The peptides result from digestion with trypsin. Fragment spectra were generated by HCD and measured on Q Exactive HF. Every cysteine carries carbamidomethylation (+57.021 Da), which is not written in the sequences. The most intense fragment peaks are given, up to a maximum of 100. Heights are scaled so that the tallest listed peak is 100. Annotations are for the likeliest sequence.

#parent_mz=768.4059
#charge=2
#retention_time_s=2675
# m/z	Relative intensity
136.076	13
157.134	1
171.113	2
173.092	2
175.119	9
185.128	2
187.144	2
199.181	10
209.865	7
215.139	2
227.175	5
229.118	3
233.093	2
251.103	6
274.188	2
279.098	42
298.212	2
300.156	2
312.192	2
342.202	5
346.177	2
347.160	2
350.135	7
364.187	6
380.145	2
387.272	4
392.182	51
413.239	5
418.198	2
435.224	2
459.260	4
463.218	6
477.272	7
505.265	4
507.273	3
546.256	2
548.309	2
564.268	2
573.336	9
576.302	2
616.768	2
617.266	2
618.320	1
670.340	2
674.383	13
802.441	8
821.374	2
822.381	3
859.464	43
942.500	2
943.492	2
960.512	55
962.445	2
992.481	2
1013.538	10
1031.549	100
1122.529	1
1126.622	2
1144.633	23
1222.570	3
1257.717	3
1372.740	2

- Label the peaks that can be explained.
  * 136.076 = immonium Y
* 157.134 = int. IA-CO
* 173.092 = int. AT
* 175.119 = y1
* 185.128 = int. IA
* 199.181 = int. LI-CO
* 227.175 = int. LI
* 229.118 = int. DL
* 251.103 = a2
* 274.188 = y2
* 279.098 = b2
* 298.212 = int. LIA
* 300.156 = int. GEL
* 342.202 = int. DLI
* 364.187 = a3
* 387.272 = y3
* 392.182 = b3
* 413.239 = int. DLIA
* 477.272 = a4
* 505.265 = b4
* 507.273 = y10-H2O 2+
* 548.309 = a5
* 573.336 = y5
* 576.302 = b5
* 674.383 = y6
* 802.441 = y7
* 859.464 = y8
* 942.500 = y9-H2O
* 943.492 = y9-NH3
* 960.512 = y9
* 1013.538 = y10-H2O
* 1031.549 = y10
* 1126.622 = y11-H2O
* 1144.633 = y11
* 1257.717 = y12
* 1372.740 = y13

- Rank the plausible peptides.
  YDLIATGQTGELVR
P(correct): 0.99
Close rivals: none in contention

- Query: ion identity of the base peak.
  The peak at m/z 1031.549 belongs to y10, i.e. the last 10 residues (ATGQTGELVR), charge 1+.